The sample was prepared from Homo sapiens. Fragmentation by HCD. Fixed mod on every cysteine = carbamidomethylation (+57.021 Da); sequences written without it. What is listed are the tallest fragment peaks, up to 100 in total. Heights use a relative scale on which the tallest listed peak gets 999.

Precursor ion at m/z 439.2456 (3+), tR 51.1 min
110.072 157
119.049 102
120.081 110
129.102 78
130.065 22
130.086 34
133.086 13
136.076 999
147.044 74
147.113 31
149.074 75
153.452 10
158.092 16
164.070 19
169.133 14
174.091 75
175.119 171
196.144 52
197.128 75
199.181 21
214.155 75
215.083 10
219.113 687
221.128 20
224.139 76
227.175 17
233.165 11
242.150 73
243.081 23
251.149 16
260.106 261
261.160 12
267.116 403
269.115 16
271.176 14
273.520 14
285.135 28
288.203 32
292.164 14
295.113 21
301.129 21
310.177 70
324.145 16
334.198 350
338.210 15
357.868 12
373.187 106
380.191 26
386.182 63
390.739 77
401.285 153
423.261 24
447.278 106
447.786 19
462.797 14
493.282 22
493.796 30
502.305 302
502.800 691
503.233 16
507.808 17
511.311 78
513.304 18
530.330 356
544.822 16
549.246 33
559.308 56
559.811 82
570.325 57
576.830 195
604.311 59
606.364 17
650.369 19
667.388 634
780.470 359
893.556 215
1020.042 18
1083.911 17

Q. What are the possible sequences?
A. YMQLLHEIIR
Confidence: near certain, 99%

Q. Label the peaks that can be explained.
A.
y1 175.12
y2 288.20
y3 401.29
y4 530.33
y5 667.39
y5^2 334.20
y6 780.47
y6^2 390.74
y7 893.56
y7^2 447.28
y8^2 511.31
y9^2 576.83
b2 295.11
y1-NH3 158.09
y2-NH3 271.18
y4-NH3 513.30
y8-H2O^2 502.31
y8-NH3^2 502.80
a2 267.12
internal-LL-CO 199.18
internal-QL-CO 214.16
internal-LL 227.18
internal-QL 242.15
internal-LH 251.15
internal-MQ 260.11
internal-MQL 373.19
internal-LHE 380.19
immonium H 110.07
immonium Y 136.08

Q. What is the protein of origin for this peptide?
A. Angiopoietin-related protein 1 (ANGPTL1, O95841), residues 134 to 143 (other genes whose proteins hold it: 1).